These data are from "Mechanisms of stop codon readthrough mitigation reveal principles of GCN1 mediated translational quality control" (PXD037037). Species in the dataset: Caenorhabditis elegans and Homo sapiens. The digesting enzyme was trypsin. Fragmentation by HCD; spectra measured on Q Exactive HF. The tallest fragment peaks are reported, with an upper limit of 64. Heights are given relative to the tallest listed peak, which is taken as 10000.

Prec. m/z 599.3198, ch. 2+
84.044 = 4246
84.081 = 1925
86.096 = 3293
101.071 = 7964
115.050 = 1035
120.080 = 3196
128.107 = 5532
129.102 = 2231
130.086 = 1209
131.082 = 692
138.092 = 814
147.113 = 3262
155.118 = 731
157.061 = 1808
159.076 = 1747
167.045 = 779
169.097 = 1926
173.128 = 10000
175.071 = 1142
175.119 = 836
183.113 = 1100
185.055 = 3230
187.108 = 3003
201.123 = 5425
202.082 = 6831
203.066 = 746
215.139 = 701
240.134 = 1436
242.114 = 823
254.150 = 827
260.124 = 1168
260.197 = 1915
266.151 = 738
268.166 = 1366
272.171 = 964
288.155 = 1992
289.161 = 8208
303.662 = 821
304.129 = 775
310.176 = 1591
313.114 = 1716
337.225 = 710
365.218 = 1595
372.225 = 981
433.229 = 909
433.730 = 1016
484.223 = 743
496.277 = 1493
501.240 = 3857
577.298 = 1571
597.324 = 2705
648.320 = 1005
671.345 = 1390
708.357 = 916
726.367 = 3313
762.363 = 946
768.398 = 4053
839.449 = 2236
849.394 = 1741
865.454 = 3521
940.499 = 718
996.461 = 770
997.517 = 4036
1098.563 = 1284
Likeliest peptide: VTGTLETK(+58.01)YK
Confidence: fair
Peak assignments: 84.04 = E-H2O immonium, 84.08 = K-NH3 immonium, 86.10 = L/I immonium, 129.10 = y1-H2O, 130.09 = y1-NH3, 147.11 = y1, 173.13 = a2, 183.11 = b2-H2O, 201.12 = b2, 240.13 = b3-H2O, 242.11 = internal TGT-H2O, 260.12 = internal TGT, 310.18 = y2, 496.28 = y3, 597.32 = y4, 708.36 = y5-H2O, 726.37 = y5, 839.45 = y6, 940.50 = y7, 997.52 = y8, 1098.56 = y9